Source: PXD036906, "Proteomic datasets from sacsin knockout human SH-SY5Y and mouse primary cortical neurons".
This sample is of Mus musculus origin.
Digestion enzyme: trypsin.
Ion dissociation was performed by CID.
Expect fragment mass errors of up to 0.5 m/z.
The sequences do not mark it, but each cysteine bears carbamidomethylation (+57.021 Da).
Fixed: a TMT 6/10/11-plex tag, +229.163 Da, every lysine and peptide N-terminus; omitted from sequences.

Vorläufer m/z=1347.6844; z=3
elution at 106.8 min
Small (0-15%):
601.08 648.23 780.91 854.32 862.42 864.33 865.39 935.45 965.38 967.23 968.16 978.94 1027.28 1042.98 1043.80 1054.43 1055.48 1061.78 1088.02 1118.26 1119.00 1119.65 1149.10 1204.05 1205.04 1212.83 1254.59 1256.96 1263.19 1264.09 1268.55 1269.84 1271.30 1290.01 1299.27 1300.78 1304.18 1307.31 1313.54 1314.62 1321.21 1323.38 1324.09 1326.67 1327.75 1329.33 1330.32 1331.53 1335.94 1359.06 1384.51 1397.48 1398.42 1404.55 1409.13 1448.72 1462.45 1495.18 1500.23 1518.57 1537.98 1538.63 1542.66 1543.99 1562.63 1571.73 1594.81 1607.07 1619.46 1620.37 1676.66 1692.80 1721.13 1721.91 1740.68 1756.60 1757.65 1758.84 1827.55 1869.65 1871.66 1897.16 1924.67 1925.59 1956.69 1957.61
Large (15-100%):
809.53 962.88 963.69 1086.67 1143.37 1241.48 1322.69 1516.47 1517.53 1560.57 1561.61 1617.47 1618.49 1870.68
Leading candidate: SNGLGPVLSGNTAYPVISCPPITPDWGAQDVWSSLR 0.99
Modified residues: only the fixed ones
Chemical formula: C178[13C]4H279N46[15N]O55S
Theoretical neutral mass: 4040.0305 Da
Precursor mass error: +0.2 ppm
Explained intensity: 67%
Backbone bonds with an ion: 14 of 35
Species: Mus musculus
Neutral mass: 4040.031 Da
Ion assignments: b4 = 601.08, y5 = 648.23, y14 2+ = 809.53, b7 = 854.32, y17 2+ = 962.88, b8 = 967.23, b8 iso1 = 968.16, b18 2+ = 978.94, y18 2+ = 1042.98, b9 = 1054.43, y19 2+ = 1086.67, y10 = 1118.26, y20 2+ = 1143.37, b22 2+ = 1212.83, y22 2+ = 1241.48, b23 2+ = 1263.19, y23 2+ = 1322.69, b13 = 1397.48, b13 iso1 = 1398.42, y13 = 1516.47, b28-H2O 2+ or b28-NH3 2+ = 1517.53, b14-H2O = 1542.66, b14 = 1560.57, b14 iso1 = 1561.61, y14 = 1617.47, y14 iso1 = 1618.49, b16 = 1756.60, b16 iso1 = 1757.65, b17 = 1869.65, y17 = 1924.67, y17 iso1 = 1925.59, b18 = 1956.69, b18 iso1 = 1957.61